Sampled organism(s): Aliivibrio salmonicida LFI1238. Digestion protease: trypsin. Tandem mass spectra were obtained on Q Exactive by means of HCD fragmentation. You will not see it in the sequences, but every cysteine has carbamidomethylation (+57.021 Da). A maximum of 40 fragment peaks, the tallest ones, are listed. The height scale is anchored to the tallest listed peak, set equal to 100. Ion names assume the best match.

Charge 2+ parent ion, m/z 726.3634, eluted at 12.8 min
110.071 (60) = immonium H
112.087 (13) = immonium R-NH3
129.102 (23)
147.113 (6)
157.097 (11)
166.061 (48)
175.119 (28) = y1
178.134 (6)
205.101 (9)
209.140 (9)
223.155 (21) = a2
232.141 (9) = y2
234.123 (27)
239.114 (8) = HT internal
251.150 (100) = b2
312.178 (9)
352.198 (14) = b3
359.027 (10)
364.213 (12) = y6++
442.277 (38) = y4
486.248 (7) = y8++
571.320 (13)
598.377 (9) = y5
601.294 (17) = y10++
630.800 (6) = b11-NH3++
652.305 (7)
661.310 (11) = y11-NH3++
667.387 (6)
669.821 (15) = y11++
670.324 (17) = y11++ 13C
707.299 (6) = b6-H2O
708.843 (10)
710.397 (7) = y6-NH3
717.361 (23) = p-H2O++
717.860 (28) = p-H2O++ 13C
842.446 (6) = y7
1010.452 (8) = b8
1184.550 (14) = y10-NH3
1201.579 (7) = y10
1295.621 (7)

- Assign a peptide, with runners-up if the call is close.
  - IHTEEDERPIGR | confident, 99%

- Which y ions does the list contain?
  y1, y2, y4, y5, y6, y7, y8, y10 and y11.

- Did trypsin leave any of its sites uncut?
  Count: 0.

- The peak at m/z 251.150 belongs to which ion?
  The identity of the m/z 251.150 peak is b2: the first 2 residues (IH), charge 1+.

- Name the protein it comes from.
  DNA-directed RNA polymerase subunit alpha (rpoA, B6EPU9), residues 159 to 170.